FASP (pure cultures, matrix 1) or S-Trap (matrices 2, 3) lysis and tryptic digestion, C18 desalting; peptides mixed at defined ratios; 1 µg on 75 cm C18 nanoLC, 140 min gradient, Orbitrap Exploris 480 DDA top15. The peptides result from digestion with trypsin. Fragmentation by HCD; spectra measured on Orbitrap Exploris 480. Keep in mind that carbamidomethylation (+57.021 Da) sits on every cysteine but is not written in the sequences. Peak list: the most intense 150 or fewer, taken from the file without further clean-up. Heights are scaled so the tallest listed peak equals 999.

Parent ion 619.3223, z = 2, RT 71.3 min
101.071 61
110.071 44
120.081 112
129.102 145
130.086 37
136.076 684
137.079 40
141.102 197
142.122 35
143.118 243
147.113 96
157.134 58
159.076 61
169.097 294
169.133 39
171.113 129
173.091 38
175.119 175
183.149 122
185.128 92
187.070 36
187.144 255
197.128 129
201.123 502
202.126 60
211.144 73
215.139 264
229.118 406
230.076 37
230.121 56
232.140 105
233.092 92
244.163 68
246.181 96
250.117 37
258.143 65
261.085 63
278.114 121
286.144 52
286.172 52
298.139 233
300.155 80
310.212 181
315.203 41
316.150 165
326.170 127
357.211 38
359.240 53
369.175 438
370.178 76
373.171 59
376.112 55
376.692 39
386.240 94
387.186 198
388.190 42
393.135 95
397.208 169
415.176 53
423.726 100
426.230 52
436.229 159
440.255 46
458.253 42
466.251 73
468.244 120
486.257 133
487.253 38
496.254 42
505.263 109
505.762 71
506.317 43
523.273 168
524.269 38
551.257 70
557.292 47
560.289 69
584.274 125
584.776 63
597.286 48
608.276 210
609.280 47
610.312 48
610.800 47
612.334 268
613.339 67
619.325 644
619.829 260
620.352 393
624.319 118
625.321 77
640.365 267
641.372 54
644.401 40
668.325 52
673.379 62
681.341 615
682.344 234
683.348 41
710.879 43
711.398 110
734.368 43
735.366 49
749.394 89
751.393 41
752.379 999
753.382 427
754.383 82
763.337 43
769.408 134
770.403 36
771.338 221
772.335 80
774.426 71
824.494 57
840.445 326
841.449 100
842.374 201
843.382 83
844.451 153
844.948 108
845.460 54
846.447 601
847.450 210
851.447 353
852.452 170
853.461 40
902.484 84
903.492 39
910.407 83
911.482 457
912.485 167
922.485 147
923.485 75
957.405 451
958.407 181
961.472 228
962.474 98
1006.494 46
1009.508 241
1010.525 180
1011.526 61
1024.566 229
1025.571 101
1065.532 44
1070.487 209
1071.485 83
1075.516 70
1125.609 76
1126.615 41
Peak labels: 110.07 (Imm-H) | 175.12 (y1) | 201.12 (a2) | 202.13 (a2 13C) | 229.12 (b2) | 230.12 (b2 13C) | 232.14 (y2) | 258.14 (internal SAV) | 298.14 (b3-H2O) | 316.15 (b3) | 369.18 (b4-H2O) | 370.18 (b4-H2O 13C) | 376.69 (y8^2) | 387.19 (b4) | 388.19 (b4 13C) | 426.23 (y9^2) | 466.25 (y4) | 468.24 (b5-H2O) | 486.26 (b5) | 496.25 (y11-H2O^2) | 505.26 (y11^2) | 505.76 (y11^2 13C) | 523.27 (y5) | 557.29 (b6) | 610.31 (prec-H2O^2) | 610.80 (prec-NH3^2) | 624.32 (y6) | 625.32 (y6 13C) | 681.34 (y7) | 682.34 (y7 13C) | 683.35 (y7 13C2) | 734.37 (y8-H2O) | 752.38 (y8) | 753.38 (y8 13C) | 754.38 (y8 13C2) | 851.45 (y9) | 852.45 (y9 13C) | 853.46 (y9 13C2) | 922.49 (y10) | 923.49 (y10 13C) | 1006.49 (b11) | 1009.51 (y11)
Call: DLSAVAGTGPHGR
Match confidence: 99%
PTMs: none
Formula: C51H84N18O18
Calculated mass: 1236.6211 Da
Precursor error: +7.2 ppm
Bonds covered: 10 of 12
Precursor neutral mass: 1236.630 Da
Specificity: one end was not made by the enzyme